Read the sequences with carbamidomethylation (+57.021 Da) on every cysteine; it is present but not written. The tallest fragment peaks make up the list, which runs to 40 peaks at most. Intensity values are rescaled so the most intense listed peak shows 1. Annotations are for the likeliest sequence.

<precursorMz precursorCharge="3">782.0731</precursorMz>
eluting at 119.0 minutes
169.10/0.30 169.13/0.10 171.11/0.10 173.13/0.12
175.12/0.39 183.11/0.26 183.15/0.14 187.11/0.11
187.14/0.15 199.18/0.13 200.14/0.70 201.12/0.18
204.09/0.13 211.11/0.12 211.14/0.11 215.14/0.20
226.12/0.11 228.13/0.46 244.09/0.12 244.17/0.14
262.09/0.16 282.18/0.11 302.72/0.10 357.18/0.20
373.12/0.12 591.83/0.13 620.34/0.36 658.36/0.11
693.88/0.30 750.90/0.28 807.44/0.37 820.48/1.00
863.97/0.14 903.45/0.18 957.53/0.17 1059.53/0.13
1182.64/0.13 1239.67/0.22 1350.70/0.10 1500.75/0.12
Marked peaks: 175.12: y1+ +R; 820.48: y8+; 957.53: y9+ +H; 591.83: y11++ +PQ; 1239.67: y12+ +G; 620.34: y12++; 693.88: y13++ +F; 750.90: y14++ +N; 807.44: y15++ +L; 863.97: y16++ +I; 228.13: b2+ +NL; 357.18: b3+ +E; 211.11: b2-NH3+; 200.14: a2+; 169.10: internal PA; 226.12: internal PQ; 244.09: internal EN; 262.09: internal NM(ox)
Candidate: NLENM(ox)ILNFGPQHPAAHGVLR - 99%
Formula: C103H162N32O29S | Calculated monoisotopic mass: 2343.1906 Da | Mass error: +2.9 ppm | Intensity explained: 65% | Cleavages seen: 11 of 20 | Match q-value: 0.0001 | Neutral mass: 2343.197 Da

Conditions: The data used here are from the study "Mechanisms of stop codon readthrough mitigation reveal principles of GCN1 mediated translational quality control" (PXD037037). The study covers Caenorhabditis elegans and Homo sapiens. Proteins were subjected to digestion with trypsin. Mass spectrometer: Q Exactive HF. Fragmentation method: HCD.